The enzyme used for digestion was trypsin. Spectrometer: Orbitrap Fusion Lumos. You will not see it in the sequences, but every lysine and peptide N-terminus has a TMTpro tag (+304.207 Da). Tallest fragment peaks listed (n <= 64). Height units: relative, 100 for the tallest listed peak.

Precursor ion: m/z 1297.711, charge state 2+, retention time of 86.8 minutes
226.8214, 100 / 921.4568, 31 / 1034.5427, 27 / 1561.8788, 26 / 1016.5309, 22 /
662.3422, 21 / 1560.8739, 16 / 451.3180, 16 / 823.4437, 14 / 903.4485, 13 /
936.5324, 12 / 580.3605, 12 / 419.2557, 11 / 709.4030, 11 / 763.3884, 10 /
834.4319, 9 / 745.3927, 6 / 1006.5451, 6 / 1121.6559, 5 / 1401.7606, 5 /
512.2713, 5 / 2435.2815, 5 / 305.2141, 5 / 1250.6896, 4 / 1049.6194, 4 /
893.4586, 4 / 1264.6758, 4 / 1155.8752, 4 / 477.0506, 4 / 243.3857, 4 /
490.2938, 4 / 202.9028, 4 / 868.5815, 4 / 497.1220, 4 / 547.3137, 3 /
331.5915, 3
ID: NAGDTASIPTIEAILNEEK
Est. probability: 0.99
PTMs: only the fixed ones
Molecular formula: C100[13C]14H190N24[15N]4O39
Calculated monoisotopic mass: 2593.4096 Da
Matched intensity: 64%
Neutral mass: 2593.407 Da
Order taken from the database: P9-A13
Assignments:
b7	921.4568
b8	1034.5427
y11 M+1	1561.8788
b8-H2O	1016.5309
b4	662.3422
y11	1560.8739
y1	451.3180
y4	823.4437
b7-H2O	903.4485
y5	936.5324
y2	580.3605
b1	419.2557
y3	709.4030
b5	763.3884
b6	834.4319
a8	1006.5451
int PTIEA	512.2713
tag ion	305.2141
y6	1049.6194
a7	893.4586
b2	490.2938
b3	547.3137